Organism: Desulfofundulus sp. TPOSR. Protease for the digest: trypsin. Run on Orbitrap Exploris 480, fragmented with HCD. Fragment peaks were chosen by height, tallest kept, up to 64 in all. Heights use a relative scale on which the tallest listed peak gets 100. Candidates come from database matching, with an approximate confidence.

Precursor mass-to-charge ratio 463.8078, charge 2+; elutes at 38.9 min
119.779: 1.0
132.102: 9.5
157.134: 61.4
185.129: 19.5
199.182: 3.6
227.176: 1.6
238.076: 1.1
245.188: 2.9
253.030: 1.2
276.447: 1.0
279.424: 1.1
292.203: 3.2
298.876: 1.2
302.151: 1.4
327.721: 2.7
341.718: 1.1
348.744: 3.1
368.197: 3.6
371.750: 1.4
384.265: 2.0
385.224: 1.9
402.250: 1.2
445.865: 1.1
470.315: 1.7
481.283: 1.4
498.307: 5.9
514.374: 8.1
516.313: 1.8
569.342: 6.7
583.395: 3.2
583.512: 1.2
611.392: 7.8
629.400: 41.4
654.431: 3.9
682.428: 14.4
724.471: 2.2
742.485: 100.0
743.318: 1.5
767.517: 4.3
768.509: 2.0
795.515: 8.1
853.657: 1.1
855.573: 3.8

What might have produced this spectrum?
ALIDRLLL
Confidence in the match: firm

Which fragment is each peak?
132.102 y1, 157.134 a2, 185.129 b2, 227.176 y2-H2O, 245.188 y2, 341.718 b6++, 371.750 y6++, 385.224 internal-IDR, 498.307 internal-LIDR, 514.374 y4, 569.342 b5, 611.392 y5-H2O, 629.400 y5, 654.431 a6, 682.428 b6, 724.471 y6-H2O, 742.485 y6, 767.517 a7, 795.515 b7, 855.573 y7